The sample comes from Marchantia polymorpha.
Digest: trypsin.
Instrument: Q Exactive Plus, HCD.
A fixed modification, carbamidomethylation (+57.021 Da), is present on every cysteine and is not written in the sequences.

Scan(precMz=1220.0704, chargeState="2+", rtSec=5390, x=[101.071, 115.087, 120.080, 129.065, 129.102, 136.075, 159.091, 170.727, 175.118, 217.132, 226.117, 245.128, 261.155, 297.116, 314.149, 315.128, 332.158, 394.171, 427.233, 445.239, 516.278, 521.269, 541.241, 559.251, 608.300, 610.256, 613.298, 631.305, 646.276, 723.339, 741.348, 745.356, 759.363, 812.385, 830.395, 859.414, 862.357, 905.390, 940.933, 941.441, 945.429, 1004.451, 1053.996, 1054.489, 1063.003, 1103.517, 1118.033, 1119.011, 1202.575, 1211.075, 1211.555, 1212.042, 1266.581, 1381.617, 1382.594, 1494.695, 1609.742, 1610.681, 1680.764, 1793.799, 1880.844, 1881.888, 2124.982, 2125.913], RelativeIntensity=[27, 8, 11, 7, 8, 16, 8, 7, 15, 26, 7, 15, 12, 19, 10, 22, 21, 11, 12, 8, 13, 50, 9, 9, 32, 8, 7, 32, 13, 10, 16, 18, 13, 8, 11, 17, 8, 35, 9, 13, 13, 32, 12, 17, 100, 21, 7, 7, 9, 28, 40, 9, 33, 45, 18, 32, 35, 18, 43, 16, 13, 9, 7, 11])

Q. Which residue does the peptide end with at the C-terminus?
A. That is lysine (K).

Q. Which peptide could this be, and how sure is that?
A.
- EGQPFSLADIDYVVCHSPYNK	0.99

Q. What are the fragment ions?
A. y(2) (261.155), y(4) (521.269), y(5) (608.300), y(6) (745.356), y(7) (905.390), y(8) (1004.451), y(9) (1103.517), y(10) (1266.581), y(11) (1381.617), y(12) (1494.695), y(13) (1609.742), y(14) (1680.764), y(16) (1880.844), y(16)++ (940.933), y(18) (2124.982), y(18)++ (1063.003), b(3) (315.128), b(5) (559.251), b(6) (646.276), b(7) (759.363), b(8) (830.395), b(9) (945.429), y(1)-H2O (129.102), y(18)-H2O++ (1053.996), y(18)-NH3++ (1054.489), y(19)-H2O++ (1118.033), b(3)-H2O (297.116), b(4)-H2O (394.171), b(5)-H2O (541.241), b(7)-H2O (741.348), b(8)-H2O (812.385), precursor-H2O++ (1211.075), precursor-NH3++ (1211.555), PF-CO internal (217.132), QP internal (226.117), PF internal (245.128), PFS-H2O internal (314.149), PFS internal (332.158), PFSL internal (445.239), PFSLA internal (516.278), PFSLAD internal (631.305), Imm-Q (101.071), Imm-F (120.080), Imm-Y (136.075), y(16)++ isotope (941.441)

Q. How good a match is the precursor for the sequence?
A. From the calculated m/z, 1220.0679, an error of +2.0 ppm follows.

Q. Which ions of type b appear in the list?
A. b3, b5, b6, b7, b8 and b9.

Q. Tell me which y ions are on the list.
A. y2, y4, y5, y6, y7, y8, y9, y10, y11, y12, y13, y14, y16 and y18.

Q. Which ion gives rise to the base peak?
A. That's y(18)++ at m/z 1063.003, in other words the last 18 residues (PFSLADIDYVVCHSPYNK), charge 2+.